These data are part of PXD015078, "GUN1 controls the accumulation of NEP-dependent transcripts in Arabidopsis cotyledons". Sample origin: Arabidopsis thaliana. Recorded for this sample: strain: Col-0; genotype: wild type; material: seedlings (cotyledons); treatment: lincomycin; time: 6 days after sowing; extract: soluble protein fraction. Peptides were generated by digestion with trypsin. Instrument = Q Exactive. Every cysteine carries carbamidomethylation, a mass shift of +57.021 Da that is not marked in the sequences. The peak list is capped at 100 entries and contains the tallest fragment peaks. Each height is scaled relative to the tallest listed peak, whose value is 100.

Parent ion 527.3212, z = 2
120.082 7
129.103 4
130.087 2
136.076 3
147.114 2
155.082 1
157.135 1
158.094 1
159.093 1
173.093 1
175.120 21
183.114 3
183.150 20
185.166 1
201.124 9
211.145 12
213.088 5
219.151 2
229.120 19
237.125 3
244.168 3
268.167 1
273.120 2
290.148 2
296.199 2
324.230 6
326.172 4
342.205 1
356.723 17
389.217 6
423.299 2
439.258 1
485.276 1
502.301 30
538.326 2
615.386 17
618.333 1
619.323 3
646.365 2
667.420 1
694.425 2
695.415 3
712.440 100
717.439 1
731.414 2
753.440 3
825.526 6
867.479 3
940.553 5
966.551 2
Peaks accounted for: {"y1-NH3": 158.09, "y1": 175.12, "internal IP-CO": 183.15, "a2": 201.12, "internal IP": 211.15, "b2": 229.12, "y2-NH3": 273.12, "y2": 290.15, "internal IPI": 324.23, "internal DIP": 326.17, "b3": 342.21, "y6++": 356.72, "y3": 389.22, "internal PILV": 423.30, "b4": 439.26, "y4-NH3": 485.28, "y4": 502.30, "internal PILVD": 538.33, "y5": 615.39, "y6-H2O": 694.43, "y6-NH3": 695.42, "y6": 712.44, "y7": 825.53, "y8": 940.55}
Peptide matches:
1. LDIPILVDR, 99%
Molecular formula: C48H84N12O14
Error: +4.6 ppm
Share of listed intensity explained: 83%
Cleavages seen: 8 of 8
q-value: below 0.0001
Order not shown by the fragments: none